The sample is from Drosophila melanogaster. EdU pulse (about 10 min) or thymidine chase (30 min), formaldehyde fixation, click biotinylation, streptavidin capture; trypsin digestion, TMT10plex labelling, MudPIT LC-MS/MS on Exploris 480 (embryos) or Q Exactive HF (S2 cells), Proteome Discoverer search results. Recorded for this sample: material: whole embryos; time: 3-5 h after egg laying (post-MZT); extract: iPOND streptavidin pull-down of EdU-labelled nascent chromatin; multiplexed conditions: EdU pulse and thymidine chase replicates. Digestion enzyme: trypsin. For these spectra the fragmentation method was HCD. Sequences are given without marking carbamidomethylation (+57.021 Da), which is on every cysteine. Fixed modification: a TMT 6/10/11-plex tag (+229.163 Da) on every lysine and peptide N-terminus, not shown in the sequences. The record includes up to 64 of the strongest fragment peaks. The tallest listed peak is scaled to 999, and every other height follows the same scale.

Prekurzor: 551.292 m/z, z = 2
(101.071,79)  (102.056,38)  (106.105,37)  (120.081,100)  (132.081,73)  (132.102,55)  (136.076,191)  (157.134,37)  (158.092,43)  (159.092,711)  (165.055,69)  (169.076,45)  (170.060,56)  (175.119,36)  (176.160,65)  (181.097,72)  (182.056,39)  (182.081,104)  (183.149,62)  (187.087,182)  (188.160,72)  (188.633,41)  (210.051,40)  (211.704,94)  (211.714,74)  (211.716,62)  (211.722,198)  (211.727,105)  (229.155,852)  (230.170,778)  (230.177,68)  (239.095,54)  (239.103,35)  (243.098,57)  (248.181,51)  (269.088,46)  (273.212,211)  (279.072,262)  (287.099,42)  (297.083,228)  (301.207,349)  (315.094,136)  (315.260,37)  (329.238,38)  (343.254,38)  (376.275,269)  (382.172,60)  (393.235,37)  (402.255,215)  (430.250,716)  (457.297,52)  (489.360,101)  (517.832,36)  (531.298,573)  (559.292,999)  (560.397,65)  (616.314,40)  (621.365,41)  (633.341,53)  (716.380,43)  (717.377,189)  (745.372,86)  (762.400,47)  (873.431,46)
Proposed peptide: AEEWQPL (0.95)
Mods: only the fixed ones | Monoisotopic mass: 1100.5705 Da | Cleavages seen: 6 of 6 | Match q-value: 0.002 | Source protein: LD34181p (SA1, Q9VM62) | Location: 1071-1077 | Protein's organism: Drosophila melanogaster | Measured neutral mass: 1100.569 Da | Cleavage: one end was not made by the enzyme | Order not fixed by the main ion series: none
What each peak is: 132.102 y1 | 229.155 y2 | 301.207 b1 | 430.250 b2 | 559.292 b3 | 745.372 b4 | 873.431 b5 | 273.212 a1 | 402.255 a2 | 531.298 a3 | 717.377 a4 | 101.071 imm Q | 102.056 imm E | 159.092 imm W | 230.170 tag ion